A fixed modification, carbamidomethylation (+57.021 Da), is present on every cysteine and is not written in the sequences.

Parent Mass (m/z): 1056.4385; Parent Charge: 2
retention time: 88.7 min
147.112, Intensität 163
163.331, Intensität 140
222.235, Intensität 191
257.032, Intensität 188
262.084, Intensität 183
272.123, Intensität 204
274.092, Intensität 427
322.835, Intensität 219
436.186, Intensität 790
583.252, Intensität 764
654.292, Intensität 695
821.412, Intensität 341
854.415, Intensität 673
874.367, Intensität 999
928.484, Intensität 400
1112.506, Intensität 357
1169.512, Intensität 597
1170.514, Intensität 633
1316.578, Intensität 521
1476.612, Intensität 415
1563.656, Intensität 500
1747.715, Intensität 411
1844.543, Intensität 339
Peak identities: 874.37 y_15 2+; 436.19 y_3; 583.25 y_4; 654.29 y_5; 854.42 y_7; 1170.51 y_10 iso1; 1169.51 y_10; 1316.58 y_11; 1563.66 y_13; 1476.61 y_12; 1747.72 y_15; 1112.51 y_9; 272.12 int. PSS; 147.11 y_1
Possible identities:
1) YSNPSSCFGEESLAFCEK 99%
Mods: only the fixed ones; Formula: C90H130N22O33S2; Precursor error: +0.6 ppm; Matched intensity: 76%; Backbone bonds with an ion: 11 of 17; Order taken from the database: Y1-N3, P4-S5, S12-L13, C16-E17

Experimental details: The analysed material came from Mus musculus. Frozen retinas ground in liquid nitrogen, lysed in SDC buffer, reduced with TCEP, alkylated with chloroacetamide, digested with Lys-C and trypsin, desalted on C18; label-free DDA LC-MS/MS on Q Exactive, MaxQuant/MaxLFQ quantification. Recorded for this sample: material: retina; genotype: Pde6b rd10 homozygous; health: retinitis pigmentosa model; time: postnatal day 38; setting: dark rearing to postnatal day 28, then cyclic light rearing for 9 days; sex: male. Proteolytic enzyme: trypsin. Mass spectrometer Q Exactive, fragmentation HCD.